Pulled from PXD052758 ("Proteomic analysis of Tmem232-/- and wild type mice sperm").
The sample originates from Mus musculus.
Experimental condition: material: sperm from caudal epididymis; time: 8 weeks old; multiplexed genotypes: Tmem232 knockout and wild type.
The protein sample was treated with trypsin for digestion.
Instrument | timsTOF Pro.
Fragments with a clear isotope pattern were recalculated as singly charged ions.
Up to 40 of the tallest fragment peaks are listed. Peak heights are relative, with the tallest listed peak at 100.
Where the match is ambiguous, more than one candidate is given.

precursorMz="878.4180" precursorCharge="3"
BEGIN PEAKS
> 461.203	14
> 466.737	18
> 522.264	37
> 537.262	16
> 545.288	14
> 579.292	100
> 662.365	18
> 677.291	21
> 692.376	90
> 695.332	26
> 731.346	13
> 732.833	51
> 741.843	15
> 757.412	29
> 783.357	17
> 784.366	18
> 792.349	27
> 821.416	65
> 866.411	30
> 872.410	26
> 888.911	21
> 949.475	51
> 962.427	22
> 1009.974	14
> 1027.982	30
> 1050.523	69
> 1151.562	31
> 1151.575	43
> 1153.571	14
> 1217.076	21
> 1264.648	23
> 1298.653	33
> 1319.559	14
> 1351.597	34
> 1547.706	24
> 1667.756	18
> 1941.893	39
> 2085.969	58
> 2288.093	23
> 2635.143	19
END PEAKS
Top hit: EAFSLFDKDGDGSITTQELGTVM(ox)R (confidence 0.90)
Calculated mass: 2632.2327 Da; Mass error: -0.2 ppm; Intensity explained: 71%; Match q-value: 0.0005; Taxon: Mus musculus; Residues the ladder does not order: E1-A2, F3-L5, D7-S13, T21-R24
Assignments: {"y4": 522.264, "y5": 579.292, "y6": 692.376, "y7": 821.416, "y8": 949.475, "y9": 1050.523, "y10": 1151.575, "y11": 1264.648, "y19": 2085.969, "y22^2+": 1217.076, "b6": 695.332, "b14^2+": 741.843, "b18": 1941.893, "b19^2+": 1027.982, "y8-NH3^2+": 466.737, "b7-H2O": 792.349, "b13-H2O": 1351.597, "b14-H2O^2+": 732.833, "b15-H2O^2+": 783.357, "b16-NH3": 1667.756, "b18-H2O^2+": 962.427, "parent-H2O^3+": 872.410}